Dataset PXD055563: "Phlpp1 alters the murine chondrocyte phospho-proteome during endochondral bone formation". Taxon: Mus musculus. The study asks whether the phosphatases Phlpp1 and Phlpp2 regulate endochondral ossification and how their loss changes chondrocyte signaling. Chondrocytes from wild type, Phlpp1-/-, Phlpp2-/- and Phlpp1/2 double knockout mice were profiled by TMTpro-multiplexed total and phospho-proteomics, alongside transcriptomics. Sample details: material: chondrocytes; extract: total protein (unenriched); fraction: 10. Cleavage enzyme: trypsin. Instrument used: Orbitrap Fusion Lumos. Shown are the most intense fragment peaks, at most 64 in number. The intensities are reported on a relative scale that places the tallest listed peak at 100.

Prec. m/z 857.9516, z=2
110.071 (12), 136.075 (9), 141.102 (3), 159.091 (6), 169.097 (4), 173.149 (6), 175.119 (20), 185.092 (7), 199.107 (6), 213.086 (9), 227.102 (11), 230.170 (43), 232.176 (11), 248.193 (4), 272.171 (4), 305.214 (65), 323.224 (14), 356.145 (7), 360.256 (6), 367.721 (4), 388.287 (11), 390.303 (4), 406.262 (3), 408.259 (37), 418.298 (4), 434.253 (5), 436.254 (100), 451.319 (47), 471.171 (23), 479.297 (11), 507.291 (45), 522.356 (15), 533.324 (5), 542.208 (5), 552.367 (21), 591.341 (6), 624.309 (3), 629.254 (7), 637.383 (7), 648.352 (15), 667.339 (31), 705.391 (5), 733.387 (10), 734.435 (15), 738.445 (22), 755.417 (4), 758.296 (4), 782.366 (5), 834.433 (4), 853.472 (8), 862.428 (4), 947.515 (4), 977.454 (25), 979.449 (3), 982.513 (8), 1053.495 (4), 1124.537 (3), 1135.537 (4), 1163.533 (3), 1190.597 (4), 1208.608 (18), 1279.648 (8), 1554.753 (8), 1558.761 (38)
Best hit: (tmtpro)-MAPEEDWTK(tmtpro)
Certainty: confident
Mods: a TMTpro tag on the N-terminus and a TMTpro tag on K9; Molecular formula: C64[13C]14H121N13[15N]4O23S; Observed mass: 1713.889 Da
Peak annotations:
b1: 436.254
whole tag: 305.214
y1: 451.319
b2: 507.291
a1: 408.259
b6: 977.454
internal PEED: 471.171
y3: 738.445
y2: 552.367
y7: 1208.608
a2: 479.297
internal PE: 227.102
b4: 733.387
y5: 982.513
y4: 853.472
y8: 1279.648
internal PEE: 356.145
immonium W: 159.091
internal PE-28: 199.107
a4: 705.391
b5: 862.428
internal AP: 169.097
a7: 1135.537
y7-18: 1190.597
a5: 834.433
internal PEEDWT: 758.296
internal AP-28: 141.102
b7: 1163.533